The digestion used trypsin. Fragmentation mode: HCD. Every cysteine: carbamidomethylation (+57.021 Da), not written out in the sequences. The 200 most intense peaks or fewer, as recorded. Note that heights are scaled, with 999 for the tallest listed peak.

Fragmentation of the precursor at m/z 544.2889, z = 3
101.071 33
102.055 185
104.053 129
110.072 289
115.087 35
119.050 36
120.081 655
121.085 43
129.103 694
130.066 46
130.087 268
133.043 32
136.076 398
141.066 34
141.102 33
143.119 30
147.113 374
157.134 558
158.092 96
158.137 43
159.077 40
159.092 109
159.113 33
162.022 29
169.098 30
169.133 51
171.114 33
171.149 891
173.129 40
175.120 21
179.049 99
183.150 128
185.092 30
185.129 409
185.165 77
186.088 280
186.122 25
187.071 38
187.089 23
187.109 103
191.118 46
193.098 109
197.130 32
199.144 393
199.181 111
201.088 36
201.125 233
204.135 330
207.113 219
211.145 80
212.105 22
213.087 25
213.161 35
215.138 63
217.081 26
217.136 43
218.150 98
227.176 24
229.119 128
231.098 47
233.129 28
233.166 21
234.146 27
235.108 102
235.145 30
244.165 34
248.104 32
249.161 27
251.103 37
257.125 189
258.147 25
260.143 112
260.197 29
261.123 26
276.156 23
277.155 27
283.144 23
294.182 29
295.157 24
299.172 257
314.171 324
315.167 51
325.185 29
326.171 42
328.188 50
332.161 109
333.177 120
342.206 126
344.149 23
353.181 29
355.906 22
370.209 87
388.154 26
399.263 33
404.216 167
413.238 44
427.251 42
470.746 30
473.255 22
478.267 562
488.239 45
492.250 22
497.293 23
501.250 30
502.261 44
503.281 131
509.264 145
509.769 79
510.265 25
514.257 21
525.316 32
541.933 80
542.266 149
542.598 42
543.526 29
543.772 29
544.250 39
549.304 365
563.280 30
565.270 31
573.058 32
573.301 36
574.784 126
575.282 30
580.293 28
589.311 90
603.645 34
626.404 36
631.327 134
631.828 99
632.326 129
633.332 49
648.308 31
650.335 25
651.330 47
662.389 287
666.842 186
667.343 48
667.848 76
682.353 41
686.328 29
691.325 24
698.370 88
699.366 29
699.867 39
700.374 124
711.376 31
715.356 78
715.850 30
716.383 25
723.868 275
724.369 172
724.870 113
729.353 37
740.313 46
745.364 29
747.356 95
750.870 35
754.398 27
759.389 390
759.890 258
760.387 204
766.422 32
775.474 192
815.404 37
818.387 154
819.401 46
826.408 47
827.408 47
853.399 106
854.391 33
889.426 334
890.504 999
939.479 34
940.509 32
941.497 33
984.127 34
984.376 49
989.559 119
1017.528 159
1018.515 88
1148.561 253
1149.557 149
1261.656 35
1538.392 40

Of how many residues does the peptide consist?
16 residues in total.

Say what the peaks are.
y1 at 147.113 | y2 at 204.135 | y3 at 333.177 | y4 at 404.216 | y5 at 503.281 | y7 at 747.356 | y8 at 818.387 | y9 at 889.426 | y10 at 1017.528 | y10^2+ at 509.264 | y11 at 1148.561 | y11^2+ at 574.784 | y12 at 1261.656 | y12^2+ at 631.327 | y13^2+ at 666.842 | y14^2+ at 723.868 | y15^2+ at 759.389 | b2 at 185.129 | b3 at 299.172 | b4 at 370.209 | y1-H2O at 129.103 | y1-NH3 at 130.087 | y2-H2O at 186.122 | y2-NH3 at 187.109 | y3-H2O at 315.167 | y7-H2O at 729.353 | y14-NH3^2+ at 715.356 | y15-NH3^2+ at 750.870 | b4-NH3 at 353.181 | a2 at 157.134 | internal ANA at 257.125 | immonium E at 102.055 | immonium M at 104.053 | a2 isotope at 158.137 | y10^2+ isotope at 509.769 | y11^2+ isotope at 575.282 | y12^2+ isotope at 631.828 | y12^2+ 2nd isotope at 632.326 | y13^2+ isotope at 667.343 | y13^2+ 2nd isotope at 667.848 | y14^2+ isotope at 724.369 | y14^2+ 2nd isotope at 724.870 | y15^2+ isotope at 759.890 | y15^2+ 2nd isotope at 760.387 | y11 isotope at 1149.557

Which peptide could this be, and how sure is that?
IANAIMKAADEVAEGK, 99%